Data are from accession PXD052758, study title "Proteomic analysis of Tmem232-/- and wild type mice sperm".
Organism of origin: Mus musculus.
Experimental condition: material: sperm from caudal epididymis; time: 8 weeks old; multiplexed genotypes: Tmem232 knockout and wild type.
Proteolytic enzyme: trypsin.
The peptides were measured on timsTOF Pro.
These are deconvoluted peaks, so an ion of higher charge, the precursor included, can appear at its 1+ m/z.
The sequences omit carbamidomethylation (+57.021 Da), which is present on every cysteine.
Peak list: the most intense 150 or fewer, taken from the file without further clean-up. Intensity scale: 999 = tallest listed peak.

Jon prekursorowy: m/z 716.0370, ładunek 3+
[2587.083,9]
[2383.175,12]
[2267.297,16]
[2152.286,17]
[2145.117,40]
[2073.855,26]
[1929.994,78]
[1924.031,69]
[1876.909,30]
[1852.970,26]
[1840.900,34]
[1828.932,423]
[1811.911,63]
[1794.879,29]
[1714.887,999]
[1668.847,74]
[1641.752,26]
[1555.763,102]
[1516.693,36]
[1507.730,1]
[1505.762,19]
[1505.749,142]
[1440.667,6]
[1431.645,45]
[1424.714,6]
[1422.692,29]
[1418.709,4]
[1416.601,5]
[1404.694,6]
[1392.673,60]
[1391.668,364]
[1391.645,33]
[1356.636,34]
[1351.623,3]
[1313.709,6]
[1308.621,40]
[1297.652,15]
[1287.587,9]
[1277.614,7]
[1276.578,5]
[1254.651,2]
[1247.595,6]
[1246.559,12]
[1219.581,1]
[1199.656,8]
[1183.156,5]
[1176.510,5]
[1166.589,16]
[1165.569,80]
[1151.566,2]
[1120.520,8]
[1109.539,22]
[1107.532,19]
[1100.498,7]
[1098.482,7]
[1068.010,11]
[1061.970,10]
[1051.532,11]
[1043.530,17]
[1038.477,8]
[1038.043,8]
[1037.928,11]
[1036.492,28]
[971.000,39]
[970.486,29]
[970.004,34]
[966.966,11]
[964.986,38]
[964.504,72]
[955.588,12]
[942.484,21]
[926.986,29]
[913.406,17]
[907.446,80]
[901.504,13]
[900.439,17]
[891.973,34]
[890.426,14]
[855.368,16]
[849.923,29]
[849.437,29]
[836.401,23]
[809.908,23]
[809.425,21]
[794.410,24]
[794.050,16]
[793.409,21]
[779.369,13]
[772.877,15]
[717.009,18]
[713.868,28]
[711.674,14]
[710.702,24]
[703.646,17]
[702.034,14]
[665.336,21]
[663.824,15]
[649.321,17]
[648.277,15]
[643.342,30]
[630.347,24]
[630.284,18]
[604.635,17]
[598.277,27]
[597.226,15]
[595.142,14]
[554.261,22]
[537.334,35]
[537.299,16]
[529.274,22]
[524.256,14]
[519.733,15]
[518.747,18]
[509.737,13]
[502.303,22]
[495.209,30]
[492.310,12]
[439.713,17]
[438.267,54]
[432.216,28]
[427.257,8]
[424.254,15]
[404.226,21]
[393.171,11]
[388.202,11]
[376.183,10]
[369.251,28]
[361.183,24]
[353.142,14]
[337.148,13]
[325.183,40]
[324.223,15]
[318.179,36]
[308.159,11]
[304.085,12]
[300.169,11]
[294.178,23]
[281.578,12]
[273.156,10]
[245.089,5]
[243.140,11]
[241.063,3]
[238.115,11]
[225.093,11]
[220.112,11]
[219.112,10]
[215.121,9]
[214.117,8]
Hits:
- AFVNPLIPENKEEEELFK - 0.65
- another sequence or form - 0.35
Observed mass: 2145.089 Da
Assignments: 1714.89 (y14), 1828.93 (y15), 1391.67 (y11), 1165.57 (y9), 964.50 (y16++), 1811.91 (y15-NH3), 1392.67 (y11 isotope), 438.27 (int. NPLI), 318.18 (b3), 643.34 (y16+++), 849.44 (y14-NH3++), 926.99 (b16++), 432.22 (b4), 294.18 (y2), 529.27 (b5), 404.23 (a4), 809.43 (y13++), 424.25 (int. VNPL), 300.17 (b3-H2O), 1051.53 (y8), 219.11 (b2), 214.12 (int. VN), 1038.04 (y17++), 1276.58 (y10-H2O)